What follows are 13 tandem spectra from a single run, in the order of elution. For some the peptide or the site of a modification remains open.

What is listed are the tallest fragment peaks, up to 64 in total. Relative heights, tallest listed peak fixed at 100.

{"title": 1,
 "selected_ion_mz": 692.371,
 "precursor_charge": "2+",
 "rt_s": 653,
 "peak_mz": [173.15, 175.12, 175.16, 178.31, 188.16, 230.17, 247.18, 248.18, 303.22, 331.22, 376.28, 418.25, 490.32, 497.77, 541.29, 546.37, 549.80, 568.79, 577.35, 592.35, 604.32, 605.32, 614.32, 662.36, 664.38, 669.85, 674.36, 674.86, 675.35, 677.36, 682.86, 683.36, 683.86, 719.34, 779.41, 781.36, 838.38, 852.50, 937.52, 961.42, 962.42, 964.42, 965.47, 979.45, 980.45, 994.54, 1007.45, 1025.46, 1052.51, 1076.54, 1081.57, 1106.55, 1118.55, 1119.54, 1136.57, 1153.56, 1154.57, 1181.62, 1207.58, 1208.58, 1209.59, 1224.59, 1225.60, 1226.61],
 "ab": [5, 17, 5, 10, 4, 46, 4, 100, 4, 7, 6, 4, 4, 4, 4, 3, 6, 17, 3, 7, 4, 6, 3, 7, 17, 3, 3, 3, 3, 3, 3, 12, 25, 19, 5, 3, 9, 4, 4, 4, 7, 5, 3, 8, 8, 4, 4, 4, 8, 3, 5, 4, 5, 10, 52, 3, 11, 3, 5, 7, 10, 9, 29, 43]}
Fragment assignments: 376.28 y1 +K(+229.16), 490.32 y2 +N, 577.35 y3 +S, 664.38 y4 +S, 779.41 y5 +D, 965.47 y7 +GE, 1052.51 y8 +S, 331.22 b1 +(+229.16)-T, 418.25 b2 +S, 604.32 b4 +GE, 719.34 b5 +D, 1007.45 b8 +SSN, 303.22 a1, 682.86 parent-18^2, 230.17 intact tag, 605.32 b4 M+1, 683.36 parent-18^2 M+1
First choice: (+229.16)-TSGEDSSNK(+229.16) selected as M+1 - highly likely

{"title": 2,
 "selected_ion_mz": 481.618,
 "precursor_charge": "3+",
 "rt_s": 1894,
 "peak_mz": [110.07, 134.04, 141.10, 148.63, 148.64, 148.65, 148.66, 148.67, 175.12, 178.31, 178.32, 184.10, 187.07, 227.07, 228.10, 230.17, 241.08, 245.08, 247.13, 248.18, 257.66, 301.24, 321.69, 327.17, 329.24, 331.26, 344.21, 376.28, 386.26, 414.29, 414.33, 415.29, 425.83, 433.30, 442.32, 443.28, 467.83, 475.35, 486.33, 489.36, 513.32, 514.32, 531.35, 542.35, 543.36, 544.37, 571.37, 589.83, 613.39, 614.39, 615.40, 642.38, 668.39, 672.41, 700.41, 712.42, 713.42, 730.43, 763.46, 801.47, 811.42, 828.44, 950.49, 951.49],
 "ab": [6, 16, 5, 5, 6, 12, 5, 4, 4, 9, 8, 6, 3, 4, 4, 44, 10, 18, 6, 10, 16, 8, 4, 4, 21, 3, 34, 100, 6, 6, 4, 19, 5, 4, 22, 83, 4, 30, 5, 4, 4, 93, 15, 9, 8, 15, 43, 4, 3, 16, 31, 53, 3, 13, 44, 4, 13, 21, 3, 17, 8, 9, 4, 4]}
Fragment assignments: 376.28 y1 +K(+229.16), 475.35 y2 +V, 544.37 y3 +S(-18.01), 615.40 y4 +A, 730.43 y5 +D, 801.47 y6 +A, 344.21 b1 +(+229.16)-N, 443.28 b2 +V, 514.32 b3 +A, 642.38 b4 +Q, 713.42 b5 +A, 828.44 b6 +D, 712.42 y5-18, 811.42 b6-17, 950.49 b8-18, 415.29 a2, 486.33 a3, 614.39 a4, 187.07 internal AD, 230.17 intact tag, 951.49 b8-18 M+1
First choice: (+229.16)-NVAQADAS(-18.01)VK(+229.16) - highly likely

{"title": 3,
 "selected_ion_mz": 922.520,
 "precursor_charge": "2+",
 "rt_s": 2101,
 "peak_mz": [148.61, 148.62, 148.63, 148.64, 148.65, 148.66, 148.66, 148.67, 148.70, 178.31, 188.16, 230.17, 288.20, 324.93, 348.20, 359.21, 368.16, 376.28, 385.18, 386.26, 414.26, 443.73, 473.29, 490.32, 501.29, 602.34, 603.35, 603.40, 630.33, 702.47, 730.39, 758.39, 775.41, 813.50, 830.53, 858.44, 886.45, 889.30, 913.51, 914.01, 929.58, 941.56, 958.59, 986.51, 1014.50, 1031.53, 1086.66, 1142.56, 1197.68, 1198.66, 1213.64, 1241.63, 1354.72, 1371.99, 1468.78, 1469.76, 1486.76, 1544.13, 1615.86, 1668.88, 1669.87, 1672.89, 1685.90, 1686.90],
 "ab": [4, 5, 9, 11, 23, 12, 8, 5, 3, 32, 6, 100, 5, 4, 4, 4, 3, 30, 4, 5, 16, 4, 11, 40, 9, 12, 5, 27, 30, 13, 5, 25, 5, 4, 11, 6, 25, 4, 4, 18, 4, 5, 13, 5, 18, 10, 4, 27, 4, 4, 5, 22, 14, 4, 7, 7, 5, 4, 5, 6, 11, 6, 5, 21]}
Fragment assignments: 376.28 y1 +K(+229.16), 490.32 y2 +N, 603.40 y3 +I, 702.47 y4 +V, 830.53 y5 +Q, 958.59 y6 +Q, 1086.66 y7 +Q, 414.26 b2 +(+229.16)-PS, 501.29 b3 +S, 630.33 b4 +E, 758.39 b5 +Q, 886.45 b6 +Q, 1014.50 b7 +Q, 1142.56 b8 +Q, 1241.63 b9 +V, 1354.72 b10 +I, 813.50 y5-17, 941.56 y6-17, 1197.68 y8-17, 386.26 a2, 473.29 a3, 602.34 a4, 730.39 a5, 986.51 a7, 1213.64 a9, 913.51 parent-18^2, 914.01 parent-17^2, 385.18 internal QQQ, 230.17 intact tag
First choice: (+229.16)-PSSEQQQQVINK(+229.16) - almost certain

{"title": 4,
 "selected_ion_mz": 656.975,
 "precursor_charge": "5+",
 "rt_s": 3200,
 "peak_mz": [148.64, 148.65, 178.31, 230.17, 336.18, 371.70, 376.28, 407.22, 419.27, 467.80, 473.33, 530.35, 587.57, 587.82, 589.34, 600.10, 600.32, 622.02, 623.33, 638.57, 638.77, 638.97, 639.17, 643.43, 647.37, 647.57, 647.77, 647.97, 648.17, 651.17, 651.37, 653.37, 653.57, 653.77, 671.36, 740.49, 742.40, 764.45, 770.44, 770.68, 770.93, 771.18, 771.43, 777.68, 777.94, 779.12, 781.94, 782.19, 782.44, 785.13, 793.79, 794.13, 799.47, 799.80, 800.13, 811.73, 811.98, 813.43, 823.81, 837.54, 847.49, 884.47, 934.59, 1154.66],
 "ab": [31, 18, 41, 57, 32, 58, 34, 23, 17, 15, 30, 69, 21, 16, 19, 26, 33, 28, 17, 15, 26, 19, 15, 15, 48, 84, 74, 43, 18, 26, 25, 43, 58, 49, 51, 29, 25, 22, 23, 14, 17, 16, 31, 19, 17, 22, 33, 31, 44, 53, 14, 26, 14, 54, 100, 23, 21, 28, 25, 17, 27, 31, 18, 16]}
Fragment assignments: 376.28 y1 +K(+229.16), 473.33 y2 +P, 530.35 y3 +G, 643.43 y4 +I, 740.49 y5 +P, 837.54 y6 +P, 419.27 y6^2, 934.59 y7 +P, 467.80 y7^2, 799.80 y17^3, 600.32 b4, 671.36 b5 +A, 742.40 b6 +A, 813.43 b7 +A, 884.47 b8 +A, 653.37 parent-18^5, 653.57 parent-17^5, 230.17 intact tag, 653.77 parent-17^5 M+1, 800.13 y17^3 M+1
First choice: (+229.16)-DSPAAAAAPDGATATK(+229.16)PK(+229.16)PPPIGPK(+229.16) plus a calcium ion in place of two protons (+37.947 Da), site not determined - highly likely

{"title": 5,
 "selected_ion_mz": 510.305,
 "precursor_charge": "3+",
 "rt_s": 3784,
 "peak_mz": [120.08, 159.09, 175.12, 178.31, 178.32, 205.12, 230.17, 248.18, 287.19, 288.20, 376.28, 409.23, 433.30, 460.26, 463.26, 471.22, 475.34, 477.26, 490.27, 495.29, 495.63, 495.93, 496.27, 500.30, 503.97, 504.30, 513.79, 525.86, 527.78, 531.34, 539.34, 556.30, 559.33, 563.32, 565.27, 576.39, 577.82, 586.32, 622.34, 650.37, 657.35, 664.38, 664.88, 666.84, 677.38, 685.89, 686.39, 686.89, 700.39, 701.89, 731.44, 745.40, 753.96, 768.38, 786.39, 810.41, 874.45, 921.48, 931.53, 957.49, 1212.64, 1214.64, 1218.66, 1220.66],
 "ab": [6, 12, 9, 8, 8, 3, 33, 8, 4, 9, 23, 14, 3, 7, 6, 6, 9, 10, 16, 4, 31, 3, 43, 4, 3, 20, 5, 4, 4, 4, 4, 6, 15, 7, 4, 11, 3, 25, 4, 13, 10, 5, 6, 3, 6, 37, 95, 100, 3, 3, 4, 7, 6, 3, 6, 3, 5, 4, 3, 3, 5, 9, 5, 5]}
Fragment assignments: 376.28 y1 +K(+229.16), 475.34 y2 +V, 576.39 y3 +T, 287.19 b1 +(+229.16)-G, 504.30 parent-18^3, 230.17 intact tag
First choice: (+229.16)-GLTSTIETVK(+229.16) with a sodium ion in place of a proton (+21.982 Da) (unlocalised) - less likely

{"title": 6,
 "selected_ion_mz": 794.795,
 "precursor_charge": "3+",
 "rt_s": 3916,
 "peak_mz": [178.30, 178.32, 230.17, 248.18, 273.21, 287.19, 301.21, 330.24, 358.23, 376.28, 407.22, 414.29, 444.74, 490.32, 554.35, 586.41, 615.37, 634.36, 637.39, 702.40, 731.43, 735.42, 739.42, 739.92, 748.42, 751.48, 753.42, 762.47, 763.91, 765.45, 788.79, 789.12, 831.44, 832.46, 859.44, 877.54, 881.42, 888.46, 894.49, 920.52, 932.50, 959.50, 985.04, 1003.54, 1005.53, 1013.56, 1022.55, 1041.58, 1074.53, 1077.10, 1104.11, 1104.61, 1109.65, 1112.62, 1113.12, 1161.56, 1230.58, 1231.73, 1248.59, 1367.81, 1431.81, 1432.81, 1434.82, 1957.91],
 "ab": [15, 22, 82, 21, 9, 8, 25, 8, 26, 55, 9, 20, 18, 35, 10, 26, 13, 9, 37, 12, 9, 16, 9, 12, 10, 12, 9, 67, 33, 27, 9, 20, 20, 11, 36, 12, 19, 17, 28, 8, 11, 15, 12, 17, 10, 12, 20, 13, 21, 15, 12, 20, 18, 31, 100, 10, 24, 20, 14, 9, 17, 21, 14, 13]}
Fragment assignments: 376.28 y1 +K(+229.16), 877.54 y5, 751.48 y9^2, 920.52 y12^2 +SND(+21.98), 985.04 y13^2 +E, 1041.58 y14^2 +I, 301.21 b1 +(+229.16)-A, 414.29 b2 +I, 881.42 b6, 753.42 b10^2, 762.47 y4-18, 273.21 a1, 788.79 parent-18^3, 789.12 parent-17^3, 230.17 intact tag
First choice: (+229.16)-AIESNDGK(+229.16)PLPLYQK(+229.16), carrying a sodium ion in place of a proton (+21.982 Da) at an undetermined site - about even

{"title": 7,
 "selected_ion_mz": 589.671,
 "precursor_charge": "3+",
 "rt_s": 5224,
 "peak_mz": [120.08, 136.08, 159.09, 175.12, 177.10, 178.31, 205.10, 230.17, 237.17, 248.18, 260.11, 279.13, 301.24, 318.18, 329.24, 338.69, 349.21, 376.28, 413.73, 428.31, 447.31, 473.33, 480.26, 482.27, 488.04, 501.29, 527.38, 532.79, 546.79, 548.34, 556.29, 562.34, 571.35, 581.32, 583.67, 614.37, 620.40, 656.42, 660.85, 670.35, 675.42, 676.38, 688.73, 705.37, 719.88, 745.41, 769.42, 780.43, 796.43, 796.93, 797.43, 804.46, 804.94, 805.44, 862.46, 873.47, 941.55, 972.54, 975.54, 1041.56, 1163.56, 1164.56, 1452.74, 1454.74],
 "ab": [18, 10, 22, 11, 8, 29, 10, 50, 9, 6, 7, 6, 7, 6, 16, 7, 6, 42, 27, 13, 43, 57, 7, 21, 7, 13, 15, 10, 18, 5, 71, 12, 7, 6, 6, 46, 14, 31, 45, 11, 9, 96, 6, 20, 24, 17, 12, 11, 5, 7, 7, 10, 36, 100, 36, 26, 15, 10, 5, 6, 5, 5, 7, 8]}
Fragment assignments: 376.28 y1 +K(+229.16), 447.31 y2 +A, 562.34 y3 +D, 675.42 y4 +I, 413.73 y5^2 +E(+21.98), 556.29 y8^2 +LGD, 670.35 y10^2 +VE, 719.88 y11^2 +V, 480.26 y11^3, 329.24 b1 +(+229.16)-V, 428.31 b2 +V, 527.38 b3 +V, 656.42 b4 +E, 941.55 b7 +LGD, 301.24 a1, 583.67 parent-18^3, 230.17 intact tag
First choice: (+229.16)-VVVELGDEIDAK(+229.16) with a sodium ion in place of a proton (+21.982 Da) (unlocalised) - highly likely

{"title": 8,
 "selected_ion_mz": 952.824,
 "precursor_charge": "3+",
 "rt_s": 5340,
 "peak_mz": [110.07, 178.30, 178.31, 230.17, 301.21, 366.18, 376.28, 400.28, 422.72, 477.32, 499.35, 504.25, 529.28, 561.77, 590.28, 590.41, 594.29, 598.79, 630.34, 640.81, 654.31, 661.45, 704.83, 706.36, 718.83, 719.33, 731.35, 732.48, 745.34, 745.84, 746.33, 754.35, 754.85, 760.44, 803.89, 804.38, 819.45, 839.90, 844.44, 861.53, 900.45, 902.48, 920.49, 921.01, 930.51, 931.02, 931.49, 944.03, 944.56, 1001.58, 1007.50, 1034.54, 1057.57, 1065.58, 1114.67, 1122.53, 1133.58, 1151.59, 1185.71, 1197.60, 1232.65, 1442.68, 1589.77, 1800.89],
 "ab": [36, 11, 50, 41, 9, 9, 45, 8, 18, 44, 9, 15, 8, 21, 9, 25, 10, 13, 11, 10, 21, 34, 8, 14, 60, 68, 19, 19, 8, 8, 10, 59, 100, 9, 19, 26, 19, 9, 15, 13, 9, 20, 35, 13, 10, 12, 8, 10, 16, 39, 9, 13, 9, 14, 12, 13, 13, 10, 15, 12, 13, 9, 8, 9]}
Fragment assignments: 376.28 y1 +K(+229.16), 477.32 y2 +T, 590.41 y3 +I, 661.45 y4 +A, 732.48 y5 +A, 861.53 y6 +E, 1065.58 y8 +GM(+15.99), 594.29 b3 +(+229.16)-GFC(+57.02), 731.35 b4 +H, 366.18 b4^2, 844.44 b5 +L, 422.72 b5^2, 1007.50 b6 +Y, 504.25 b6^2, 1122.53 b7 +D, 561.77 b7^2, 590.28 b8^2 +G, 654.31 b9^2 +Q, 718.83 b10^2 +E, 754.35 b11^2 +A, 803.89 b12^2 +V, 1001.58 y8-64, 1114.67 y9-64, 1185.71 y10-64, 745.34 b11-18^2, 745.84 b11-17^2, 110.07 H immonium, 230.17 intact tag, 719.33 b10^2 M+1, 754.85 b11^2 M+1, 804.38 b12^2 M+1
First choice: (+229.16)-GFC(+57.02)HLYDGQEAVAIGM(+15.99)EAAITK(+229.16) selected as M+1 - almost certain

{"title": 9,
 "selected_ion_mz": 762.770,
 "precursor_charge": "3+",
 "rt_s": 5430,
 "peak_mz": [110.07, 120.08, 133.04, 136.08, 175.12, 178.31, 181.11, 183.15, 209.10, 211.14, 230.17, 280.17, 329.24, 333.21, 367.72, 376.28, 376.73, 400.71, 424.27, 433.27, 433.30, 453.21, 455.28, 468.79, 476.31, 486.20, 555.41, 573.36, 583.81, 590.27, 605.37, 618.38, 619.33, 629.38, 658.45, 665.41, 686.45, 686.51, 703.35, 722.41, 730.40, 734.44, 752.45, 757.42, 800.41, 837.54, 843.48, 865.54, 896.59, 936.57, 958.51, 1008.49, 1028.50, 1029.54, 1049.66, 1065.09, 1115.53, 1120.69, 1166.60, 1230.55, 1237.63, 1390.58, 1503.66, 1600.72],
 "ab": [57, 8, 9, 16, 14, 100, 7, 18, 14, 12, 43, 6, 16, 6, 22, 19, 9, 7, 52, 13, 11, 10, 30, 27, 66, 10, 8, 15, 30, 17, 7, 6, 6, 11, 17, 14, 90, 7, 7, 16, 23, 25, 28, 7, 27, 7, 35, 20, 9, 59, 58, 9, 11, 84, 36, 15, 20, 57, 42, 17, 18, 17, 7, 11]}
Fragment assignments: 376.28 y1 +K(+229.16), 433.30 y2 +G, 730.40 y5 +D(-18.01)EA, 843.48 y6 +I, 958.51 y7 +D, 1029.54 y8 +A, 1166.60 y9 +H, 583.81 y9^2, 1237.63 y10 +A, 619.33 y10^2, 455.28 b3 +(+229.16)-GPA, 665.41 b5 +PL, 752.45 b6 +S, 865.54 b7 +L, 936.57 b8 +A, 1049.66 b9 +L, 1120.69 b10 +A, 629.38 b11^2 +H, 722.41 b13^2 +AD, 734.44 b6-18, 837.54 a7, 181.11 internal AH-28, 183.15 internal PL-28, 209.10 internal AH, 211.14 internal PL, 110.07 H immonium, 230.17 intact tag
First choice: (+229.16)-GPAPLSLALAHADID(-18.01)EAGK(+229.16) - more likely than not; alternatively (+229.16)-GPAPLSLALAHADIDE(-18.01)AGK(+229.16) - less likely
The site of the modification is ambiguous.

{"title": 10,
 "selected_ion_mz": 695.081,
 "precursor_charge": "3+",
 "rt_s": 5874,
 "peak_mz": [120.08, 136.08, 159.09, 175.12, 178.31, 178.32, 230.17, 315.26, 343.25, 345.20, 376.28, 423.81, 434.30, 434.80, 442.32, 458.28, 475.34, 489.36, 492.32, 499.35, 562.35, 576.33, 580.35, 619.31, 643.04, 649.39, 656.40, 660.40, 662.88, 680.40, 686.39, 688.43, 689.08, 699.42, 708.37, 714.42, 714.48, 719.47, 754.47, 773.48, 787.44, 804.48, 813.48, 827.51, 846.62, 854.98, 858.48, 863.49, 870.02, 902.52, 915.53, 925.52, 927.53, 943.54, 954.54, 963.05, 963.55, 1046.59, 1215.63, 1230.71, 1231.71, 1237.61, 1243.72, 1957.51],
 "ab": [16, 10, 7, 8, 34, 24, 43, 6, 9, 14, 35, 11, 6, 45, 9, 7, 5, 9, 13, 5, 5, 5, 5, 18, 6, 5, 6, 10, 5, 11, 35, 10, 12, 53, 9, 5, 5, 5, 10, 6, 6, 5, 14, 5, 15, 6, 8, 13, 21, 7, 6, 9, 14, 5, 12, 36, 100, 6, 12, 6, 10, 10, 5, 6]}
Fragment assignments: 376.28 y1 +K(+229.16), 846.62 y3 +IK(+229.16), 423.81 y3^2, 492.32 y4^2 +D(+21.98), 699.42 y8^2, 813.48 y10^2 +LD, 870.02 y11^2 +I, 580.35 y11^3, 345.20 b1 +(+229.16)-D, 458.28 b2 +I, 686.39 b4 +LD, 787.44 b5 +T, 858.48 b6 +A, 1237.61 b9 +IED(+21.98), 804.48 y10-18^2, 689.08 parent-18^3, 230.17 intact tag
First choice: (+229.16)-DILDTAIEDIK(+229.16)K(+229.16) plus a sodium ion in place of a proton (+21.982 Da), site not determined - highly likely

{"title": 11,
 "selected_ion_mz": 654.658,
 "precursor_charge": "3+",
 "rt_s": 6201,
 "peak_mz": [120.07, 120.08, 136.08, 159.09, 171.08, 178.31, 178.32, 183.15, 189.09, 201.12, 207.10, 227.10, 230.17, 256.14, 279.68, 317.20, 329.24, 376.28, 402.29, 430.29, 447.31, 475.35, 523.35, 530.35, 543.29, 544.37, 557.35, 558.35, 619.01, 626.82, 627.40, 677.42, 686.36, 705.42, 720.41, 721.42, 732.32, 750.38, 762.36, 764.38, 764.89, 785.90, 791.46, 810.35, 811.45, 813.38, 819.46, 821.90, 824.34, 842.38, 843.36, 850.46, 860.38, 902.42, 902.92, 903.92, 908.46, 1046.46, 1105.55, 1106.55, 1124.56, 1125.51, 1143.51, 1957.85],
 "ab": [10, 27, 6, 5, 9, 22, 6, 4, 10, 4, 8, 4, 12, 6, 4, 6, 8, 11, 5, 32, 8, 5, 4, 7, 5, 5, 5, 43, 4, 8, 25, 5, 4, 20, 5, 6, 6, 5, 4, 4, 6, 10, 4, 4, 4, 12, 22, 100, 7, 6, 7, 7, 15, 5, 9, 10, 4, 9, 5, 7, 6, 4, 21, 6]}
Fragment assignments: 120.07 y1 +T, 207.10 y2 +S, 732.32 y6, 860.38 y7 +Q, 1046.46 y8 +W, 1143.51 y9 +P, 317.20 b1 +(+229.16)-S, 430.29 b2 +I, 558.35 b3 +Q, 705.42 b4 +F, 819.46 b5 +N, 189.09 y2-18, 843.36 y7-17, 1125.51 y9-18, 402.29 a2, 530.35 a3, 677.42 a4, 791.46 a5, 824.34 internal PWQFQD(+21.98), 120.08 F immonium, 159.09 W immonium, 230.17 intact tag
First choice: (+229.16)-SIQFNPWQFQDLST with a sodium ion in place of a proton (+21.982 Da) (unlocalised) - highly likely

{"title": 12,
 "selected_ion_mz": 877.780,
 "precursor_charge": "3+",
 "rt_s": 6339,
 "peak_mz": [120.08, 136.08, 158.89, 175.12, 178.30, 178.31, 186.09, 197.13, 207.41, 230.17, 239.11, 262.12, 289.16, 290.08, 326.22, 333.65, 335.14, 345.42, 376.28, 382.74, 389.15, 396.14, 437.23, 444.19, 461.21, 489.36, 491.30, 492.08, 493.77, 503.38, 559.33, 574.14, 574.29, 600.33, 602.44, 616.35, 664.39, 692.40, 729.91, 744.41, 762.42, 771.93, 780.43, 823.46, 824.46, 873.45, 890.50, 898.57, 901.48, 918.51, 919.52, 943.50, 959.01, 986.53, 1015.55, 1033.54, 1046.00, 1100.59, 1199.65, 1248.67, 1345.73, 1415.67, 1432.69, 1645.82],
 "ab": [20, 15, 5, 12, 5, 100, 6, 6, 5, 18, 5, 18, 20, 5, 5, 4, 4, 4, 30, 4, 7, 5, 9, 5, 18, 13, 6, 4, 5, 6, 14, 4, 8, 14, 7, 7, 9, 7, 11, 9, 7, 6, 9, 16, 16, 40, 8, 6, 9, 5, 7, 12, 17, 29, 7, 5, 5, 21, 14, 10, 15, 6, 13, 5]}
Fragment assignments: 175.12 y1 +R, 289.16 y2 +N, 461.21 y4 +GN(+0.98), 574.29 y5 +L, 943.50 y8 +QQL, 1432.69 y12, 1645.82 y14 +NV, 559.33 b3 +(+229.16)-DTL, 616.35 b4 +G, 744.41 b5 +Q, 873.45 b6 +E, 986.53 b7 +I, 1100.59 b8 +N, 1199.65 b9 +V, 444.19 y4-17, 1415.67 y12-17, 389.15 internal C(+57.02)EV, 230.17 intact tag
First choice: (+229.16)-DTLGQEINVTC(+57.02)EVQQLLGN(+0.98)NR - more likely than not; alternatively (+229.16)-DTLGQEINVTC(+57.02)EVQQLLGNN(+0.98)R - less likely
The site of the modification is ambiguous.

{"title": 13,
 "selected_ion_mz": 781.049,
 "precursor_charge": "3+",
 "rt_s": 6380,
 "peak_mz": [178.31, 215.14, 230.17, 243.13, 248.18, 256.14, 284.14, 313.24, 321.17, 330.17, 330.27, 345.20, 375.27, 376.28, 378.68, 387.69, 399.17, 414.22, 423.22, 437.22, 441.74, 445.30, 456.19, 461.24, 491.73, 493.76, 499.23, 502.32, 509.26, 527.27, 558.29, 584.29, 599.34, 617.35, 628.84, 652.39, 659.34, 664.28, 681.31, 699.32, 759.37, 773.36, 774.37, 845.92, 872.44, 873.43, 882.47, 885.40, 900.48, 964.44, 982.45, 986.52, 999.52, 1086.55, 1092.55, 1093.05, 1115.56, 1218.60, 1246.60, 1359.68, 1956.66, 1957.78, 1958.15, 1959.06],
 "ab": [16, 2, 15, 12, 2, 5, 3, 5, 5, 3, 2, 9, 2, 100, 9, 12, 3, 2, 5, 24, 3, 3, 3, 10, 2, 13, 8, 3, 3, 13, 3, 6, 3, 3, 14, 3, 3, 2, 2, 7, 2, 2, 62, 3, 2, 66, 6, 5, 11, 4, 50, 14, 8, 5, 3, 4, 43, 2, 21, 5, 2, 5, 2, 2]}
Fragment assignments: 376.28 y1 +K(+229.16), 527.27 y2 +C(+47.98), 584.29 y3 +G, 699.32 y4 +D, 885.40 y5 +W, 982.45 y6 +P, 491.73 y6^2, 461.24 b2 +(+229.16)-AC(+57.02), 558.29 b3 +P, 659.34 b4 +T, 774.37 b5 +D, 873.43 b6 +V, 986.52 b7 +L, 1115.56 b8 +E, 1246.60 b9 +M, 1359.68 b10 +I, 509.26 y2-18, 681.31 y4-18, 964.44 y6-18, 1218.60 a9, 215.14 internal LE-28, 243.13 internal LE, 256.14 internal PW-28, 284.14 internal PW, 399.17 internal PWD, 456.19 internal PWDG, 230.17 intact tag
First choice: (+229.16)-AC(+57.02)PTDVLEMIPWDGC(+47.98)K(+229.16) - highly likely

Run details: Origin (species): Arabidopsis thaliana. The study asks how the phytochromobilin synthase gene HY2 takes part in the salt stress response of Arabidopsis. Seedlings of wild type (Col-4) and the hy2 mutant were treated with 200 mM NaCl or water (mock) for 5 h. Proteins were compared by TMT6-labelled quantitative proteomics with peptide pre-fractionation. Experimental condition: strain: Col-4; material: seedlings; genotype: wild type; medium: half-strength Murashige and Skoog, 1% sucrose, agar; fraction: 5. The proteins underwent trypsin digestion. The peptide ions were fragmented by HCD; the mass spectrometer was Orbitrap Fusion Lumos.